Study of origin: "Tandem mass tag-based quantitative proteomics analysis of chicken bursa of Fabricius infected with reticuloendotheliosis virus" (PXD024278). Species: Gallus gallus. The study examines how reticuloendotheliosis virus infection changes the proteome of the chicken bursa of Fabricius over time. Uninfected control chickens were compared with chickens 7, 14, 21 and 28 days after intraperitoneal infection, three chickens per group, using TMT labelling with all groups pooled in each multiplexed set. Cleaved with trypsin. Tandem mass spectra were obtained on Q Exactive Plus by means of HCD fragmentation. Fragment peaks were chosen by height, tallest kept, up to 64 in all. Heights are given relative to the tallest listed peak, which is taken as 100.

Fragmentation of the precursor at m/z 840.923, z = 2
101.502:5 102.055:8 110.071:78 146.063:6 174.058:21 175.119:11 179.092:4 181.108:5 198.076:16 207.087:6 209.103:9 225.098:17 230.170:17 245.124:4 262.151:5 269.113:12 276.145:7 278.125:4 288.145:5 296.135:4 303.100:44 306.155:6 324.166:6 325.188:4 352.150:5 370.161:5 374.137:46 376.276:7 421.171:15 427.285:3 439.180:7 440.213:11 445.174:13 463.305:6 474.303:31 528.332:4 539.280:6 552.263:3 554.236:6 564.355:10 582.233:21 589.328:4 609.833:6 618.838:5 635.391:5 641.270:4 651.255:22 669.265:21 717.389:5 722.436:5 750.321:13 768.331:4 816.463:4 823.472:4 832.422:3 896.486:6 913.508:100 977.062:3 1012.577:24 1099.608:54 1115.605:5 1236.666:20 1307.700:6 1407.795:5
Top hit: (+42.01)-MEAAHSVPVQDVLSR 99%
Mods: acetylation on the N-terminus
Elemental formula: C71H117N21O24S
Calculated monoisotopic mass: 1679.8301 Da
Bond coverage: 13 of 14
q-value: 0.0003
Protein match: Sarcoplasmic/endoplasmic reticulum calcium ATPase 3 (ATP2A3, Q9YGL9)
Protein positions: 1-15
Species: Gallus gallus
Measured neutral mass: 1679.831 Da
Stretches of unproven order: V12-L13
Fragment ions: Imm-E 102.055, Imm-H 110.071, a1 146.063, b1 174.058, y1 175.119, AH-CO internal 181.108, HS-H2O internal 207.087, AH internal 209.103, HS internal 225.098, y2-NH3 245.124, y2 262.151, AHS-H2O internal 278.125, AHS internal 296.135, b2 303.100, HSV-H2O internal 306.155, HSV internal 324.166, PVQ internal 325.188, b3 374.137, PVQD internal 440.213, b4 445.174, y4 474.303, PVQDV internal 539.280, a5 554.236, b5 582.233, y5 589.328, y11-H2O^2 609.833, y11^2 618.838, a6 641.270, b6-H2O 651.255, b6 669.265, y6 717.389, b7-H2O 750.321, b7 768.331, y7 816.463, y8-NH3 896.486, y8 913.508, y9 1012.577, y10 1099.608, y11 1236.666, y12 1307.700